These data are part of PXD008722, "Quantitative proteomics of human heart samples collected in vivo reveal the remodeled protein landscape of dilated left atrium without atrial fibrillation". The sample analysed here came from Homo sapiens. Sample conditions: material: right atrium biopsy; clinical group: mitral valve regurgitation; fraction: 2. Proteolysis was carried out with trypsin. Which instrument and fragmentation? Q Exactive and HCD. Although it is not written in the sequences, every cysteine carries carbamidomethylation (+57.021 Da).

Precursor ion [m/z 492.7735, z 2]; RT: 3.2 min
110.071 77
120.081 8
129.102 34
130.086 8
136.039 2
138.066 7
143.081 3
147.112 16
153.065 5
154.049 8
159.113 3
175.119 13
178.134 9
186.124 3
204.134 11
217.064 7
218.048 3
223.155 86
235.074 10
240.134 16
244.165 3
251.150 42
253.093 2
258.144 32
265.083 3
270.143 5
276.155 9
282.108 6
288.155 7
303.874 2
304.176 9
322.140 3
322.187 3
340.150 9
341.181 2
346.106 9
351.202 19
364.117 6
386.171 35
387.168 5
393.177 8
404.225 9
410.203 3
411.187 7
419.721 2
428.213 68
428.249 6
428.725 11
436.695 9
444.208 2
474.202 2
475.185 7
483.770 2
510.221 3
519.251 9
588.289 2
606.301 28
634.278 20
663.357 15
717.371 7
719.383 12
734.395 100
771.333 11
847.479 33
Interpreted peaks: 147.11 y1, 663.36 y5, 734.40 y6, 847.48 y7, 251.15 b2, 322.19 b3, 419.72 b7^2, 129.10 y1-18, 130.09 y1-17, 717.37 y6-17, 304.18 b3-18, 223.16 a2, 483.77 parent-18^2, 110.07 imm H
Proposed peptides: {"HIATVCRK": 0.90}
PTMs: only the fixed ones; Theoretical neutral mass: 983.5335 Da; Bonds covered: 4 of 7; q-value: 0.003; Protein's organism: Homo sapiens; Precursor neutral mass: 983.532 Da; Residues the ladder does not order: T4-R7
Further peaks fit a co-eluting peptide: LTHDDTGAR (2+), giving 175.12 y1, 404.23 y4, 519.25 y5, 634.28 y6, 771.33 y7